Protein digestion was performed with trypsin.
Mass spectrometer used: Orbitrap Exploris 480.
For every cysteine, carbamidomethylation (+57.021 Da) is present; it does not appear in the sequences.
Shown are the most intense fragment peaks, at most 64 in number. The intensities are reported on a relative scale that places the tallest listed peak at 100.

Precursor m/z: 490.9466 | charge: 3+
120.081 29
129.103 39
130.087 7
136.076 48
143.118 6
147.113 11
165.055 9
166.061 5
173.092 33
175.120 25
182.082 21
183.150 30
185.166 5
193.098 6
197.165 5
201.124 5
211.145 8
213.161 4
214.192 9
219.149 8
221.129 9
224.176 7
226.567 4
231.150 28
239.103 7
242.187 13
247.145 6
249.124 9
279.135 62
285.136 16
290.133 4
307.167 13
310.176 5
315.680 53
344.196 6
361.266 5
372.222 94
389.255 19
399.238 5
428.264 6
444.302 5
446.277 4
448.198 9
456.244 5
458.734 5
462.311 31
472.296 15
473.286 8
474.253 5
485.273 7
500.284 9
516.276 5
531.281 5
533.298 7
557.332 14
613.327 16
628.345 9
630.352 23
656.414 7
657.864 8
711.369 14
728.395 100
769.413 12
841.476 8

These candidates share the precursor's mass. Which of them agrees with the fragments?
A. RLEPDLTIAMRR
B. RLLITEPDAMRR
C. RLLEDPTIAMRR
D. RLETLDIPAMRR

RLETLDIPAMRR, labeled D. b and y ions that find a matching peak: 4 for A, 3 for B, 3 for C and 10 for D.

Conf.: 99%
Peak assignments: 728.40: b6, 372.22: y6++, 315.68: y5++, 175.12: y1, 630.35: y5, 613.33: y5-NH3, 711.37: b6-NH3, 307.17: y5-NH3++, 500.28: b4, 841.48: b7, 657.86: y11++, 533.30: y4, 485.27: prec-NH3+++, 516.28: y4-NH3, 399.24: b3